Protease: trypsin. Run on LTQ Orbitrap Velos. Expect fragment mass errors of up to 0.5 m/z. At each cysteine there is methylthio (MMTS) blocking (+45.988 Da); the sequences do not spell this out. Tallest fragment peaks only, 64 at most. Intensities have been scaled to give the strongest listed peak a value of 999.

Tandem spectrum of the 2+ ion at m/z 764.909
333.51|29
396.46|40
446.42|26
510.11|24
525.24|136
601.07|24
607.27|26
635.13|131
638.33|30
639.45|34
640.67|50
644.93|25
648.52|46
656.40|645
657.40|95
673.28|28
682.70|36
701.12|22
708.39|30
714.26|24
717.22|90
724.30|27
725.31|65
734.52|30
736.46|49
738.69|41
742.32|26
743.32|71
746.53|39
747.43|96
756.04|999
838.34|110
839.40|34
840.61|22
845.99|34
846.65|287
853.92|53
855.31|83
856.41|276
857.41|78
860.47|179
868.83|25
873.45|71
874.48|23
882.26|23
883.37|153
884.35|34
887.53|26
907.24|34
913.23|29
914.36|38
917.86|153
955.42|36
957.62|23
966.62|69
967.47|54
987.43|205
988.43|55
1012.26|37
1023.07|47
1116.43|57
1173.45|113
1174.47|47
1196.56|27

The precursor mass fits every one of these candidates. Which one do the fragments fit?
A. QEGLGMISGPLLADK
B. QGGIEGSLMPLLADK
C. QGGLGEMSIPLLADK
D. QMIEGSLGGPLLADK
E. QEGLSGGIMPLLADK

C; QGGLGEMSIPLLADK.

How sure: near certain
Identified fragments: precursor-18(2+) (756.04), y6 (656.40), y8 (856.41), y9 (987.43), b6-17 (525.24), y11 (1173.45), y8-18 (838.34), y6 iso1 (657.40), b9-18 (855.31), y8 iso1 (857.41), b8-17 (743.32), b9 (873.45), y10 (1116.43), y9 iso1 (988.43), y11 iso1 (1174.47), y6-18 (638.33), b7 (673.28), b12 (1196.56), b8-18 (742.32), b9 iso1 (874.48)